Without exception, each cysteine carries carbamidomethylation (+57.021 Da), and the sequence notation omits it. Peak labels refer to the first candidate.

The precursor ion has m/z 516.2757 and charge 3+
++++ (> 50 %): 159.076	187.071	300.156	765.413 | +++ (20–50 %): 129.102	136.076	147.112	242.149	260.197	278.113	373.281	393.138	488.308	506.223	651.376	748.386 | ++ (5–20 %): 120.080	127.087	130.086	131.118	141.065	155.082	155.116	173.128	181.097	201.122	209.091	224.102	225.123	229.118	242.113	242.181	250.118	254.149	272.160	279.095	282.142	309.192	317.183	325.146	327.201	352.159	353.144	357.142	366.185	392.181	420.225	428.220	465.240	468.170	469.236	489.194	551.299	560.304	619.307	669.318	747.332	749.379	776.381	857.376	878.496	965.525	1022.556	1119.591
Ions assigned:
  127.087 internal-PG-CO
  129.102 y1-H2O
  130.086 y1-NH3
  136.076 Y immonium
  147.112 y1
  155.082 internal-PG
  159.076 a2
  173.128 internal-SI-CO
  187.071 b2
  201.122 internal-SI
  224.102 internal-PGS-H2O
  229.118 internal-DL
  242.113 internal-PGS
  242.149 internal-IQ
  250.118 internal-NY-CO
  260.197 y2
  272.160 a3
  278.113 internal-NY
  279.095 internal-YD
  282.142 b3-H2O
  300.156 b3
  317.183 y5-H2O++
  373.281 y3
  392.181 internal-YDL
  393.138 internal-NYD
  428.220 b4
  488.308 y4
  506.223 internal-INYD
  551.299 y10-H2O++
  560.304 y10++
  651.376 y5
  669.318 b7
  748.386 y6-NH3
  765.413 y6
  878.496 y7
  965.525 y8
  1022.556 y9
  1119.591 y10
Possible peptides:
* DAIQPGSINYDLLK | high, 99%
Molecular formula: C69H111N17O23 | Measured neutral mass: 1545.805 Da | Specificity: one end was not made by the enzyme

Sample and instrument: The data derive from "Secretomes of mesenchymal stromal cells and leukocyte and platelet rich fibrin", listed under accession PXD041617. The origin of the sample is Homo sapiens. Digestion was done with trypsin. Tandem mass spectra were obtained on LTQ Orbitrap Elite by means of HCD fragmentation.